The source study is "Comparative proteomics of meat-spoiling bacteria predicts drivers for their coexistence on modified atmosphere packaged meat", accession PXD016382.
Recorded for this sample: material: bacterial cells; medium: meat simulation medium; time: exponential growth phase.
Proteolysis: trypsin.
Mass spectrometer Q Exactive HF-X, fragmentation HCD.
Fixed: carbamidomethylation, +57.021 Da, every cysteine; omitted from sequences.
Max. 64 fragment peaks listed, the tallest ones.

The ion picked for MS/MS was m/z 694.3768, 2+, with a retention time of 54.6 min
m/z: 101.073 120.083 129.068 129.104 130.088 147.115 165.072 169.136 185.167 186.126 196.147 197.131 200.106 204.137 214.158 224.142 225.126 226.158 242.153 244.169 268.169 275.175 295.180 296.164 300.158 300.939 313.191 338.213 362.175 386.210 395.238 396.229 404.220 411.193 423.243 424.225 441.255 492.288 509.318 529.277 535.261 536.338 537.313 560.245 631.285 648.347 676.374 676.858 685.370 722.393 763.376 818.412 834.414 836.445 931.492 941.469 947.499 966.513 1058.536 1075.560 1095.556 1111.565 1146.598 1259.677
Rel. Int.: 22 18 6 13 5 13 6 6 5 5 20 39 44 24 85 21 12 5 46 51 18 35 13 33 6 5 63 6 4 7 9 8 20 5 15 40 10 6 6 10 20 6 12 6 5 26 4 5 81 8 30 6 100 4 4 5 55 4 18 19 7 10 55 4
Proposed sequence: QLAQIADLMEAGK
Match confidence: 99%
Modifications: none
Elemental formula: C59H102N16O20S
Calculated mass: 1386.7177 Da
Precursor mass error: +15.4 ppm
Share of listed intensity explained: 78%
Bond coverage: 12 of 12
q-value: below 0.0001
Protein: NADPH:quinone reductase (CKN69_06035, A0A2R8A2Q5)
Location: 263-275
Protein's organism: Carnobacterium divergens
Order taken from the database: none
Fragment ions: 101.073 = a1; 129.068 = int. AG; 129.104 = y1-H2O; 130.088 = y1-NH3; 147.115 = y1; 186.126 = y2-H2O; 200.106 = int. AQ; 204.137 = y2; 214.158 = a2; 224.142 = b2-H2O; 225.126 = b2-NH3; 242.153 = b2; 275.175 = y3; 295.180 = b3-H2O; 296.164 = b3-NH3; 300.158 = int. IAD; 313.191 = b3; 386.210 = y4-H2O; 404.220 = y4; 423.243 = b4-H2O; 424.225 = b4-NH3; 441.255 = b4; 529.277 = y10-H2O++; 535.261 = y5; 537.313 = b5-NH3; 648.347 = y6; 685.370 = prec-H2O++; 722.393 = b7-H2O; 763.376 = y7; 834.414 = y8; 947.499 = y9; 966.513 = b9-H2O; 1058.536 = y10-NH3; 1075.560 = y10; 1095.556 = b10-H2O; 1146.598 = y11; 1259.677 = y12